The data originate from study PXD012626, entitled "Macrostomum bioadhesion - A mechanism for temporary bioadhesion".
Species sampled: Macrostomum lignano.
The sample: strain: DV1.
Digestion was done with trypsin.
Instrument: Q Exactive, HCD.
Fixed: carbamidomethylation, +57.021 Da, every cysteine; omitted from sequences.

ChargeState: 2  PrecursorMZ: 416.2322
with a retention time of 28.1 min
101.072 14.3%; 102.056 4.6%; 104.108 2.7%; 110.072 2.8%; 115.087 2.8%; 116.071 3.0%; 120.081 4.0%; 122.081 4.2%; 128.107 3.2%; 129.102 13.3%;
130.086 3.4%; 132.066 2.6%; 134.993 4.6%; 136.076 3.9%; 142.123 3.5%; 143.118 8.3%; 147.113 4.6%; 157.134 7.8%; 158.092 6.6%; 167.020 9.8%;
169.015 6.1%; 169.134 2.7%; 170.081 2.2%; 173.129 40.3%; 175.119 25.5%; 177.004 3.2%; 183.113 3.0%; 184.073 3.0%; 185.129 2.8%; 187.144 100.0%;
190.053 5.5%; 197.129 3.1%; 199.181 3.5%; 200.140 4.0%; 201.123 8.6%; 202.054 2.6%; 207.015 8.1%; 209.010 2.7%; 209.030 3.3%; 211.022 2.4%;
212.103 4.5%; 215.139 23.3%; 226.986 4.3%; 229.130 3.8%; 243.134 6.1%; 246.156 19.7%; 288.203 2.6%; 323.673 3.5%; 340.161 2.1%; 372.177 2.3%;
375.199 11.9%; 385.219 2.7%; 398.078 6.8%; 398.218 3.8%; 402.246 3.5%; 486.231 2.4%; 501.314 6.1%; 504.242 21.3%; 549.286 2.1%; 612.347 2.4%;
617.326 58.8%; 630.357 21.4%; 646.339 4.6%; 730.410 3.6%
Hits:
1) TLLEEAR (confidence 99%)
Modified residues: none
Molecular formula: C35H62N10O13
Monoisotopic mass: 830.4498 Da
Explained intensity: 52%
Cleavages seen: 6 of 6
Order not shown by the fragments: none
Peak labels: E immonium 102.056 | y1-NH3 158.092 | y1 175.119 | a2 187.144 | b2-H2O 197.129 | b2 215.139 | y2-NH3 229.130 | int LE 243.134 | y2 246.156 | int LEE 372.177 | y3 375.199 | y4-H2O 486.231 | y4 504.242 | y5 617.326 | y6 730.410